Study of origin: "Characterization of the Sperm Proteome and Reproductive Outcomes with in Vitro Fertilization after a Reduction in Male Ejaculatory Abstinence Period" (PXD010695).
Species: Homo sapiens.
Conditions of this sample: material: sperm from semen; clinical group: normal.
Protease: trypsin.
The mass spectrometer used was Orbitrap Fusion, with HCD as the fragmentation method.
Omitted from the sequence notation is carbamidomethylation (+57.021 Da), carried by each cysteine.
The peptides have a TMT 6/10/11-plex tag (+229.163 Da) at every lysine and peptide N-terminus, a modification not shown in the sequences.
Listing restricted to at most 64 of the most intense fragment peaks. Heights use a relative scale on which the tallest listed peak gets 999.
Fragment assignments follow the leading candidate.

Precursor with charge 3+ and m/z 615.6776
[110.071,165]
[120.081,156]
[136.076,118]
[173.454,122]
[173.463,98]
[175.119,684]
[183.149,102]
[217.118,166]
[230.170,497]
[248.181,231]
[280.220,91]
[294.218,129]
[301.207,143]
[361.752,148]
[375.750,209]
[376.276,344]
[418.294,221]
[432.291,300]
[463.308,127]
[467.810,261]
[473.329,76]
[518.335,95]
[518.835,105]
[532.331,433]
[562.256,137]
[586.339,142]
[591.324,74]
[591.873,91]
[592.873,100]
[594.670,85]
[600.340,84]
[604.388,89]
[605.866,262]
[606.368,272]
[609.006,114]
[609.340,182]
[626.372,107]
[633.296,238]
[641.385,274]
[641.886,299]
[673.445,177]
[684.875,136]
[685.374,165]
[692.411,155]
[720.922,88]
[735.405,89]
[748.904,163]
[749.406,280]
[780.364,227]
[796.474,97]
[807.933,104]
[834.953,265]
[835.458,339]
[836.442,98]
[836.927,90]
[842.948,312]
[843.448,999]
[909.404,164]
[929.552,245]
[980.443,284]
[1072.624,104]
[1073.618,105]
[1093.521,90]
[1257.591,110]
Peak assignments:
376.276  y1 +K
463.308  y2 +S
673.445  y4 +PI
586.339  b3 +QEV
796.474  b5 +PI
230.170  cleaved tag
Rank 1: QEVPICTDPISK - probable
Modified residues: only the fixed ones | Calculated mass: 1844.0119 Da | Mass error: -0.5 ppm | Bond coverage: 5 of 11 | From protein: Constitutive coactivator of peroxisome proliferator-activated receptor gamma (FAM120B, Q96EK7) | Protein positions: 506-517